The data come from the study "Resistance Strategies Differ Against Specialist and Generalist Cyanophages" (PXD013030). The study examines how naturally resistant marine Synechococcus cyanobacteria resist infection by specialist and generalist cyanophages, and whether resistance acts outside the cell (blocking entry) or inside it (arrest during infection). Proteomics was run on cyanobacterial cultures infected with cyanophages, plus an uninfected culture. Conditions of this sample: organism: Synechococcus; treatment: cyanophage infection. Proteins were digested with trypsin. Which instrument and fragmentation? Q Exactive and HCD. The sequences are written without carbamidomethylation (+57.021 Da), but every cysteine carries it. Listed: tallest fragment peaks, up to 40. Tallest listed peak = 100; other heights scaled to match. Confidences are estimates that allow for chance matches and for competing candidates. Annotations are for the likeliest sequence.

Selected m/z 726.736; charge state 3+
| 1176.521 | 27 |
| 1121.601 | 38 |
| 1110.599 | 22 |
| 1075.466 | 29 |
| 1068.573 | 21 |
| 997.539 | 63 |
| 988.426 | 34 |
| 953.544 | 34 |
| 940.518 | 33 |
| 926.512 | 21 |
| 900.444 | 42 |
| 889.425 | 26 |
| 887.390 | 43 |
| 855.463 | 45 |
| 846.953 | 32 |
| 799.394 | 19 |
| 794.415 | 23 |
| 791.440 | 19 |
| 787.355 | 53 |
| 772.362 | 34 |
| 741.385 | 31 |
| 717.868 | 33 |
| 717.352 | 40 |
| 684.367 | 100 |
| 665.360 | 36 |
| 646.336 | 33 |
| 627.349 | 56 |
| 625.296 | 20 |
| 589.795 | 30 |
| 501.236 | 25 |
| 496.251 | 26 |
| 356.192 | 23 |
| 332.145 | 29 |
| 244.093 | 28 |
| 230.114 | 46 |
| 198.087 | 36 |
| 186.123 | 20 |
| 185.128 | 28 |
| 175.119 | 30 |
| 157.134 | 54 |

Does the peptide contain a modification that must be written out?
None.

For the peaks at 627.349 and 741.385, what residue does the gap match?
The match is asparagine (N): gap 114.036, residue mass 114.043.

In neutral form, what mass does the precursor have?
Mass (neutral) 2177.186 Da, computed as (m/z − 1.00728) × 3.

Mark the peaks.
y6 = 627.35, y7 +N = 741.39, y9 +GK = 926.51, y10 +A = 997.54, y15²⁺ = 791.44, y16²⁺ +Q = 855.46, y18²⁺ +GI = 940.52, y19³⁺ +N = 665.36, b2 +AL = 185.13, b4 +NG = 356.19, b9 = 953.54, b10 +D = 1068.57, y16-NH3²⁺ = 846.95, a2 = 157.13

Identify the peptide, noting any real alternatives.
1. ALNGIQLDKDLAGKNPNPTAK | 99%